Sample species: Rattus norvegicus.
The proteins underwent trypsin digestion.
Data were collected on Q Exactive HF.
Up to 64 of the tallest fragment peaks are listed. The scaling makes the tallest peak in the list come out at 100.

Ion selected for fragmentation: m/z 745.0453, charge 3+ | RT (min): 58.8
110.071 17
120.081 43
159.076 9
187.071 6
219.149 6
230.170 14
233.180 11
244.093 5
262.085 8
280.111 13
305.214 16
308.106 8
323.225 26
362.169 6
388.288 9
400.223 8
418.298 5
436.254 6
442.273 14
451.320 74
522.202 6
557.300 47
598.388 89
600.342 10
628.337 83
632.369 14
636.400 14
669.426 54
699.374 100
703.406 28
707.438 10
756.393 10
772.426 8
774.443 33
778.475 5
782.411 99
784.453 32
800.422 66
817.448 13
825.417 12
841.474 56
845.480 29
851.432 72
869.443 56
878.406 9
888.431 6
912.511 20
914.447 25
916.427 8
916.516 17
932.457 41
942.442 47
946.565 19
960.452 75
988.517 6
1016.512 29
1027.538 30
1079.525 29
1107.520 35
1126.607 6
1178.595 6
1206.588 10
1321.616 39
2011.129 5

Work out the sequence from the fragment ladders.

The precursor ion (m/z 745.0453, charge 3+) has a neutral mass of 2232.114 Da.

y-ion series, C-terminus onward, starting at 19.018 (water plus a proton):
y1 451.320: +432.302 = K(+304.21)
y2 598.388: +147.068 = F
y3 669.426: +71.038 = A
y4 784.453: +115.027 = a gap consistent with D
y5 841.474: +57.021 = G
y6 912.511: +71.037 = A
y7 1027.538: +115.027 = D
y8 1126.607: +99.069 = V
Step from the final y ion to the whole peptide (MH+): 1106.51 = a gap, left open

b series, reading in from the N-terminus, initial value a proton (1.007):
b1 442.273: +441.266 = H with the terminal +304.21
b2 557.300: +115.027 = D
b3 628.337: +71.037 = A
b4 699.374: +71.037 = A
b5 800.422: +101.048 = T
b6 960.452: +160.030 = C(+57.02)
b7 1107.520: +147.068 = F
b8 1206.588: +99.068 = V
b9 1321.616: +115.028 = D

Reading, N- to C-terminus: (tmtpro)-HDAATC(cam)FVDAG<115.027>AFK(tmtpro) (unresolved stretches are given as masses).

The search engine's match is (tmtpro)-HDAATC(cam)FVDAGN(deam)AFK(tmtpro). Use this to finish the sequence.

N(deam) accounts for the 115.027 gap (calc. 115.027).
Its calculated mass is 2232.113 Da, and the precursor gives 2232.114.

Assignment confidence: 0.99
Ion assignments:
* 110.07 = imm(H)
* 120.08 = imm(F)
* 159.08 = internal-DA-CO
* 187.07 = internal-DA
* 244.09 = internal-DAG
* 262.09 = internal-TC(cam)
* 280.11 = internal-C(cam)F-CO
* 305.21 = cleaved tag
* 308.11 = internal-C(cam)F
* 362.17 = internal-FVD
* 442.27 = b1
* 451.32 = y1
* 522.20 = internal-C(cam)FVD
* 557.30 = b2
* 598.39 = y2
* 600.34 = a3
* 628.34 = b3
* 669.43 = y3
* 699.37 = b4
* 772.43 = a5
* 782.41 = b5-H2O
* 784.45 = y4
* 800.42 = b5
* 841.47 = y5
* 912.51 = y6
* 932.46 = a6
* 942.44 = b6-H2O
* 960.45 = b6
* 1027.54 = y7
* 1079.53 = a7
* 1107.52 = b7
* 1126.61 = y8
* 1178.60 = a8
* 1206.59 = b8
* 1321.62 = b9